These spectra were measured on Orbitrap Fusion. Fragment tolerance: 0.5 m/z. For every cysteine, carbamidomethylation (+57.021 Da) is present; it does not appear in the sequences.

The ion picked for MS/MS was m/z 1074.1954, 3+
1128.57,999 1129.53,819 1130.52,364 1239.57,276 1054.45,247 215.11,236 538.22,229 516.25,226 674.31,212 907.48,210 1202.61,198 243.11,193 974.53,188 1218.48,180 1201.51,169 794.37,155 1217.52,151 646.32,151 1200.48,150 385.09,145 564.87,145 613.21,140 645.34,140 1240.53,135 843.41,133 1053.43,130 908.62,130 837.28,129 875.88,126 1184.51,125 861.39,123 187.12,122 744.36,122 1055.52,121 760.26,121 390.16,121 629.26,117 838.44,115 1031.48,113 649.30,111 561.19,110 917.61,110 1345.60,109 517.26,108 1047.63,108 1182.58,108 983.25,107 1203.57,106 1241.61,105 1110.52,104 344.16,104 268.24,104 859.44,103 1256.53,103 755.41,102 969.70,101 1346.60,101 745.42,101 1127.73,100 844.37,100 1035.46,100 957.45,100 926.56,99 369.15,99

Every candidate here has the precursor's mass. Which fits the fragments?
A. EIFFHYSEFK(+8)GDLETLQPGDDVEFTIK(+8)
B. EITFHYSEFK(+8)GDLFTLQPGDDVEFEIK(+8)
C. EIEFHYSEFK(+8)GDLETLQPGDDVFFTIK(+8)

(A)
Matched b and y ions stand at 21 for A, 6 for B and 9 for C.

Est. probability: 0.99
Peak labels:
268.24,y(2)
369.15,y(3)
645.34,y(5)
744.36,y(6)
859.44,y(7)
974.53,y(8)
1031.48,y(9)
1128.57,y(10)
564.87,y(10)^2
1256.53,y(11)
243.11,b(2)
390.16,b(3)
674.31,b(5)
837.28,b(6)
1053.43,b(8)
1200.48,b(9)
875.88,b(14)^2
926.56,b(15)^2
983.25,b(16)^2
957.45,y(8)-NH3
1110.52,y(10)-H2O
1035.46,b(8)-H2O
1182.58,b(9)-H2O
917.61,b(15)-H2O^2
215.11,a(2)
646.32,a(5)
516.25,y(4) or y(9)^2
1129.53,y(10) iso1